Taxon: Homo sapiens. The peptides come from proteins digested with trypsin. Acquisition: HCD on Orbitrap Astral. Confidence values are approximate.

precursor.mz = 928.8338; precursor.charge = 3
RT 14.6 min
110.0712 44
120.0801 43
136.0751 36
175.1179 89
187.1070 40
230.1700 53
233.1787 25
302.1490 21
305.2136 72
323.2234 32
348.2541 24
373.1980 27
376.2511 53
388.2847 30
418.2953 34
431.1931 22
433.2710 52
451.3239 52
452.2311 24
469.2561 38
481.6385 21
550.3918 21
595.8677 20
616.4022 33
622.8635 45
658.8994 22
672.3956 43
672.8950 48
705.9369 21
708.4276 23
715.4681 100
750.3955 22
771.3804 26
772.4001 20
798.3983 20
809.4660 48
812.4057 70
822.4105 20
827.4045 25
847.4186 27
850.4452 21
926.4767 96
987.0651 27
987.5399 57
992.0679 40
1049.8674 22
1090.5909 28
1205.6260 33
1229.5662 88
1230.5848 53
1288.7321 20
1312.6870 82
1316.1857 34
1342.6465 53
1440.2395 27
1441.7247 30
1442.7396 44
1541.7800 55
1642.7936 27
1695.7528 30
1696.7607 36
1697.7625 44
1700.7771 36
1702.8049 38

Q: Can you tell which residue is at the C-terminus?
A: It is arginine (R).

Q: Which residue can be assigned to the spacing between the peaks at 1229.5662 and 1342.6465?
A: The gap comes to 113.0803. The residue that fits is leucine or isoleucine (L/I), residue mass 113.0841.

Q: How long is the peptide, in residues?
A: It has 20 residues.

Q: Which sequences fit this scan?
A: (tmtpro)-AGYTDK(tmtpro)VVIGMDVAASEFFR
Confidence: high
Not ruled out: nothing close

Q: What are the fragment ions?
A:
F immonium 120.0801
Y immonium 136.0751
y1+ 175.1179
tag ion 305.2136
a1+ 348.2541
b1+ 376.2511
b2+ 433.2710
y3-NH3+ 452.2311
y3+ 469.2561
b6++ 622.8635
b7++ 672.3956
b7++ isotope 672.8950
b5+ 812.4057
y7+ 827.4045
y8+ 926.4767
y15++ 987.0651
y11+ 1229.5662
y12+ 1342.6465
y13+ 1441.7247
y13+ isotope 1442.7396

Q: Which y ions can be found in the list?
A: y1, y3, y7, y8, y11, y12, y13 and y15.

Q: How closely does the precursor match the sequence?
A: The theoretical m/z is 928.8344, which gives an error of -0.6 ppm.